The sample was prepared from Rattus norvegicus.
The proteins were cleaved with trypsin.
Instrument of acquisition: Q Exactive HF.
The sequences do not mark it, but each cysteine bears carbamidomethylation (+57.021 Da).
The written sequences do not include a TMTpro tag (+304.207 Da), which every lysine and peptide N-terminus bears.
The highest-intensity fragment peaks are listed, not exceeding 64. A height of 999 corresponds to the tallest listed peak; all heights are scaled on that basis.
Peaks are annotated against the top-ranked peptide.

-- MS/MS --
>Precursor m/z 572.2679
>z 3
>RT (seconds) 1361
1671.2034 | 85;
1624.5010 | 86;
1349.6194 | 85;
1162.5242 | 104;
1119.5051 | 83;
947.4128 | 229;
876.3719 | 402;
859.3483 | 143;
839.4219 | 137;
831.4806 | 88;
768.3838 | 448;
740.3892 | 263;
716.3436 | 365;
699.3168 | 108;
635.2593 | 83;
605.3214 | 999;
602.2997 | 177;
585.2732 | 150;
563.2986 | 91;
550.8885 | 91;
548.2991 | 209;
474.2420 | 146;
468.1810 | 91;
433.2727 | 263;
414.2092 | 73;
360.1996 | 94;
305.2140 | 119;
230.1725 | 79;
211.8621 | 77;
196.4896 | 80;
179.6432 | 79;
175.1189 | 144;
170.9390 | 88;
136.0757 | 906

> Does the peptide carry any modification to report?
Modifications to report: none.

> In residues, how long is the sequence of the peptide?
The peptide is 12 residues long.

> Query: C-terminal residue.
Arginine, written R.

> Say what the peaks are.
136.0757 imm Y | 175.1189 y1 | 305.2140 cleaved tag | 360.1996 y3 | 433.2727 b1 | 474.2420 y4 | 548.2991 b2 | 585.2732 y5-NH3 | 602.2997 y5 | 605.3214 b3 | 699.3168 y6-NH3 | 716.3436 y6 | 740.3892 a4 | 768.3838 b4 | 839.4219 b5 | 859.3483 y7-NH3 | 876.3719 y7 | 947.4128 y8

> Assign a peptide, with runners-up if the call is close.
1) QDGYACNQNQGR - firm, 99%